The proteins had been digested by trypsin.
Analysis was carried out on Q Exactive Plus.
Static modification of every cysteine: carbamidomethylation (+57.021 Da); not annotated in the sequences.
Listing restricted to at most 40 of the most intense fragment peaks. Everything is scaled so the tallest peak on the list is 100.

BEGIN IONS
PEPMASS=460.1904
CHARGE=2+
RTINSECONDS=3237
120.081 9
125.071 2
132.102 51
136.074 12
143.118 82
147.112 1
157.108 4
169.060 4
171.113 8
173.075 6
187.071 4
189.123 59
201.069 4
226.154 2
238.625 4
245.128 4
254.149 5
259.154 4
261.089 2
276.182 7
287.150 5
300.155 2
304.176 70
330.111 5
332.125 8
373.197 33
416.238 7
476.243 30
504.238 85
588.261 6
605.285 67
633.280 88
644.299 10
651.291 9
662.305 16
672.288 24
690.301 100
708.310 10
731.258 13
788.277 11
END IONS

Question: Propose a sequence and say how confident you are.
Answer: RFS(ph)MEGI [confident]

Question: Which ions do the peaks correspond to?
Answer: 132.102 [y1], 189.123 [y2], 304.176 [b2], 731.258 [b5], 788.277 [b6], 171.113 [y2-H2O], 300.155 [y3-H2O], 287.150 [b2-NH3], 373.197 [b3-H3PO4], 504.238 [b4-H3PO4], 633.280 [b5-H3PO4], 690.301 [b6-H3PO4], 276.182 [a2], 169.060 [int EG-H2O], 187.071 [int EG], 261.089 [int ME], 120.081 [imm F]

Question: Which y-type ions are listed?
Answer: y1 and y2.

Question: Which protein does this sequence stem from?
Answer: Fasciculation and elongation protein zeta-1 (FEZ1, Q99689), residues 314 to 320; number of other genes with the same peptide: 1.

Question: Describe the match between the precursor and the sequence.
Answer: The mass error is -0.9 ppm, as the calculated m/z is 460.1908.